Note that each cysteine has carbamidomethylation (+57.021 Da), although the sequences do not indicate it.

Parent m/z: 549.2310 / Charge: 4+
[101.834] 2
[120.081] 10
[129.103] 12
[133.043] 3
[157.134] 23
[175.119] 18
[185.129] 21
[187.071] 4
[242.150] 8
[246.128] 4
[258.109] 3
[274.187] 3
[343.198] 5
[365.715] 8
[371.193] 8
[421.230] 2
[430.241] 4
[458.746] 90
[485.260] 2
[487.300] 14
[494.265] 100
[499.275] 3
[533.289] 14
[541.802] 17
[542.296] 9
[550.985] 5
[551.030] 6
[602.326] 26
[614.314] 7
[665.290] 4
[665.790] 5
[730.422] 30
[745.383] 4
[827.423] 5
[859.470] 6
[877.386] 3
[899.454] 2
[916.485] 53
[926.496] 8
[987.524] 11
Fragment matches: 877.386 = y7; 133.043 = a1; 246.128 = a2; 120.081 = imm(F)
Rank 1: CLDTNDFCYKPCKSRDD (low, 60%)
Precursor neutral mass: 2192.895 Da

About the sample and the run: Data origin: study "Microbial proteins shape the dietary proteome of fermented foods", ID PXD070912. Sample conditions: material: tempeh; extract: SDS lysate, S-Trap tryptic peptides. Enzymatic digestion was performed using trypsin. Instrument = Orbitrap Exploris 480; fragmentation = HCD.